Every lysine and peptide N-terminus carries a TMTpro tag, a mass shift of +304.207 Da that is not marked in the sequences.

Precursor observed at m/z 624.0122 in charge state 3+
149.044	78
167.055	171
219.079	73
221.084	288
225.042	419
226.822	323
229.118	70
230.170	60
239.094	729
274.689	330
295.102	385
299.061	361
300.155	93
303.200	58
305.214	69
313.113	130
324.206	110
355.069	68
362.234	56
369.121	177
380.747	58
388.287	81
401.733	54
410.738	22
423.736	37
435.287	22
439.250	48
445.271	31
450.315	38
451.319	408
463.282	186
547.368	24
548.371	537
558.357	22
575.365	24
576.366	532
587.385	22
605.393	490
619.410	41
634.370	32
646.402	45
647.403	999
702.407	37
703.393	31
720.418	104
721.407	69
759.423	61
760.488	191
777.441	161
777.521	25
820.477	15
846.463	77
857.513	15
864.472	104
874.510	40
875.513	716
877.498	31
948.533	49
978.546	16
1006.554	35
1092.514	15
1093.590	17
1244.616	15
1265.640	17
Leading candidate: GTLALDMSGDGPK (confident)
Chemical formula: C68[13C]14H138N16[15N]4O26S
Monoisotopic mass: 1869.0163 Da
Precursor mass error: -0.8 ppm
Share of listed intensity explained: 58%
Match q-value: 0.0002
Protein's organism: Bdellovibrio bacteriovorus
Interpreted peaks: b4 (647.403), b6 (875.513), y2 (548.371), b3 (576.366), y3 (605.393), y1 (451.319), y2^2 (274.689), b5 (760.488), b2 (463.282), y5 (777.441), y6 (864.472), y4 (720.418), ALD internal (300.155), y6-H2O (846.463), MS internal (219.079), LD internal (229.118), cleaved tag (305.214), y5-H2O (759.423), y3^2 (303.200), b1 (362.234), a4 (619.410), y6-H2O^2 (423.736), y4-H2O (702.407), b7 (1006.554), b2-H2O (445.271), y4-NH3 (703.393), y3-H2O (587.385), a2 (435.287), b3-H2O (558.357), b10 (1265.640), b8 (1093.590)

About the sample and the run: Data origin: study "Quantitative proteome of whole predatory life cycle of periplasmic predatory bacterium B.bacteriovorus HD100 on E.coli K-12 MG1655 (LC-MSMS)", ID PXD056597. Biological source: Bdellovibrio bacteriovorus HD100. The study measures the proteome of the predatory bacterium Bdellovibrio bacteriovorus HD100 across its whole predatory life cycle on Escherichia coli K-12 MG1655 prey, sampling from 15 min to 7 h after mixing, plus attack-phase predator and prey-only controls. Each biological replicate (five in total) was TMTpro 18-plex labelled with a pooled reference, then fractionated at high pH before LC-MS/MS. Experimental condition: strain: HD100 and K-12 MG1655; material: cell pellet; genotype: wild type; medium: Ca/HEPES buffer. Digestion enzyme: trypsin. Acquisition instrument: Orbitrap Fusion Lumos.